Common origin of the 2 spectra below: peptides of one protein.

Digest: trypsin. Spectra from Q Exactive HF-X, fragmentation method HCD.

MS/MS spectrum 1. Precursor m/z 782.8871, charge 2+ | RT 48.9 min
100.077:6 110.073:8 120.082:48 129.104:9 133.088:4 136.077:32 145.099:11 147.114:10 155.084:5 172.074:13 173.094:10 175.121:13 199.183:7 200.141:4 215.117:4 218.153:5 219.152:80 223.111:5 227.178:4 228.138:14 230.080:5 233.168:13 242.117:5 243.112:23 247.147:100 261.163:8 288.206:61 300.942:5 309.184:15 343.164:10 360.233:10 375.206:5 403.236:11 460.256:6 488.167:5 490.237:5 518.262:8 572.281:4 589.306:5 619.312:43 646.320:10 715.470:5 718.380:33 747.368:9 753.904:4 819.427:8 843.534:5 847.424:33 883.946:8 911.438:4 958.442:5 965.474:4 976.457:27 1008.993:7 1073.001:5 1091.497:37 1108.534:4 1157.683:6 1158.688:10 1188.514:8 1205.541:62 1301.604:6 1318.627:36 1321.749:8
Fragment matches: 175.121 y1+, 288.206 y2+, 403.236 y3+, 518.262 y4+, 619.312 y5+, 718.380 y6+, 847.424 y7+, 1091.497 y9+, 1205.541 y10+, 1318.627 y11+, 247.147 b2+, 360.233 b3+, 589.306 b5+, 1188.514 y10-NH3+, 1301.604 y11-NH3+, 572.281 b5-NH3+, 219.152 a2+, 200.141 internal-LN-CO, 228.138 internal-LN, 230.080 internal-ND, 233.168 internal-FL-CO, 261.163 internal-FL, 343.164 internal-LND, 375.206 internal-FLN, 488.167 internal-NDEE, 490.237 internal-FLND, 120.082 immonium F
Sequence: VFLNDEEVTDDIR
Probability: 0.99

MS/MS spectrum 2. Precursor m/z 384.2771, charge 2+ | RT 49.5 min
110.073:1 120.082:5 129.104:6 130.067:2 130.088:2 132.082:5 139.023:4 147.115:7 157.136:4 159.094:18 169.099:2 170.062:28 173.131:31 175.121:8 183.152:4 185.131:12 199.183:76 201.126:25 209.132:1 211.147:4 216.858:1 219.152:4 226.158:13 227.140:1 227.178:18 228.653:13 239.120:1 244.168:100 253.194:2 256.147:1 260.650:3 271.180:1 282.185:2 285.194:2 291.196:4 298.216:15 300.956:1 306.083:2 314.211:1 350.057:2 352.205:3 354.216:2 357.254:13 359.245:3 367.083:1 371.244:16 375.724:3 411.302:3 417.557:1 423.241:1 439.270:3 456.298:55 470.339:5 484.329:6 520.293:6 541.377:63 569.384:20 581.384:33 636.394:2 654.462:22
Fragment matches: 147.115 y1+, 244.168 y2+, 357.254 y3+, 470.339 y4+, 541.377 y5+, 654.462 y6+, 227.178 b2+, 298.216 b3+, 411.302 b4+, 129.104 y1-H2O+, 130.088 y1-NH3+, 226.158 y2-H2O+, 227.140 y2-NH3+, 199.183 a2+, 157.136 internal-IA-CO, 183.152 internal-LP-CO, 185.131 internal-IA, 211.147 internal-LP
Sequence: IIALLPK
Probability: 0.99
Looks chimeric with: SLLPALR, charge 2, m/z 385.25; its peaks: 175.121 y1+, 201.126 b2+, 314.211 b3+, 359.245 y3+, 456.298 y4+, 569.384 y5+

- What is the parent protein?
  Cytidylate kinase (cmk, A0AB35G0M4, Leuconostoc gelidum).

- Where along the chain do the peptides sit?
  IIALLPK (59-65), VFLNDEEVTDDIR (79-91).

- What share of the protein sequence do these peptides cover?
  Of 225 residues, they cover 20 (9%).